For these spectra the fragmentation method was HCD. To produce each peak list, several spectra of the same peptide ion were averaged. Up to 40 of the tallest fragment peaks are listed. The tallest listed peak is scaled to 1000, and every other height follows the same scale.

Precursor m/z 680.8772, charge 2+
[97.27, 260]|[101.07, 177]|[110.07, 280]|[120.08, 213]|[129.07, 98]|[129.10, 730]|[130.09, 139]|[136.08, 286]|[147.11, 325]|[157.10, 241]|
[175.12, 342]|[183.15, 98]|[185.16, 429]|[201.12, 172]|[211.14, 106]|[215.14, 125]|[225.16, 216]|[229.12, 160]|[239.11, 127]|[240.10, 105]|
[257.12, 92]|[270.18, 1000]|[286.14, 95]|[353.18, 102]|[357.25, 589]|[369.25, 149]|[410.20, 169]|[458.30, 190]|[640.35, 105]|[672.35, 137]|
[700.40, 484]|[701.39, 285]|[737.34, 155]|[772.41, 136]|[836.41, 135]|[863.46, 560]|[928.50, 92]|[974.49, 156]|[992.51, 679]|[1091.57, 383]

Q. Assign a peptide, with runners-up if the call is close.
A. GVIVQ(+0.98)YGGQTPLK
Match confidence: 99%
Competing matches: n/a

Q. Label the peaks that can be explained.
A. imm Q (101.07) | a2 (129.10) | y1-NH3 (130.09) | imm Y (136.08) | y1 (147.11) | b2 (157.10) | internal PL-CO (183.15) | internal VQ(+0.98)-CO (201.12) | internal PL (211.14) | internal VQ(+0.98) (229.12) | b3 (270.18) | y3 (357.25) | b4 (369.25) | y4 (458.30) | y7 (700.40) | y8 (863.46) | y9-H2O (974.49) | y9 (992.51) | y10 (1091.57)

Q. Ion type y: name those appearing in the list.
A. y1, y3, y4, y7, y8, y9 and y10.

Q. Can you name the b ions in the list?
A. b2, b3 and b4.

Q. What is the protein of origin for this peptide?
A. Carbamoyl phosphate synthase large chain (carB, P00968), residues 637 to 649.